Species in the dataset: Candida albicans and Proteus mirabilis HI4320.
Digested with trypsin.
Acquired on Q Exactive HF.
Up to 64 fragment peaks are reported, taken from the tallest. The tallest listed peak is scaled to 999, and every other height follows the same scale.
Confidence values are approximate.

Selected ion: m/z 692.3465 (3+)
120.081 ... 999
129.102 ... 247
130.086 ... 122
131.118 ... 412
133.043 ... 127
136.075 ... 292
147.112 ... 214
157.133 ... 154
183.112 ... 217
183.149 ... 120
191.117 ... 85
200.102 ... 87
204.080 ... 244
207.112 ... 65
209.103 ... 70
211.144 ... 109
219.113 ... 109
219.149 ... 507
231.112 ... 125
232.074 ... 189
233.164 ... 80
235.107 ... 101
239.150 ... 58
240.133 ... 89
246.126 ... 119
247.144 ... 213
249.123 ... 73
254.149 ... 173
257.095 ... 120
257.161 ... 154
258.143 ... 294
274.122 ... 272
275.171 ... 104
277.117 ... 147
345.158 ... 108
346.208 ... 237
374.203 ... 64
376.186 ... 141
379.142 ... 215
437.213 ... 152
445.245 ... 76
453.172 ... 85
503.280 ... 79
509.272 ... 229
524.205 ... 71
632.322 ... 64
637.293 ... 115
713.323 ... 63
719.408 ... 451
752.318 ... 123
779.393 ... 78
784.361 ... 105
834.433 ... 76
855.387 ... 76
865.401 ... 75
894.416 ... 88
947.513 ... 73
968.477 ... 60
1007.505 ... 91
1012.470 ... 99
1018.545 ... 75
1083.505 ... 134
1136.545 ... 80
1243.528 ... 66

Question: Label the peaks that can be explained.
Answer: [(147.112, "y(1) +K"), (275.171, "y(2) +Q"), (346.208, "y(3) +A"), (509.272, "y(4) +Y"), (719.408, "y(6) +PI"), (834.433, "y(7) +D"), (947.513, "y(8) +L"), (1018.545, "y(9) +A"), (274.122, "b(2) +IC[+57.0215]"), (345.158, "b(3) +A"), (865.401, "b(15)^2"), (129.102, "y(1)-18"), (130.086, "y(1)-17"), (257.161, "y(2)-18"), (258.143, "y(2)-17"), (246.126, "a(2)"), (374.203, "int PIY"), (379.142, "int C[+57.0215]AF"), (437.213, "int HALD"), (445.245, "int PIYA"), (453.172, "int DAEH"), (120.081, "Imm-F"), (133.043, "Imm-C(cam)"), (136.075, "Imm-Y")]

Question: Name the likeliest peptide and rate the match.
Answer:
#1 IC[+57.0215]AFIDAEHALDPIYAQK (almost certain)
Likely interfering peptide: VFELDFEENLK [z=2] - b(2) 247.144, b(3) 376.186, y(4) 503.280, y(5) 632.322, y(6) 779.393, y(7) 894.416, y(8) 1007.505, y(9) 1136.545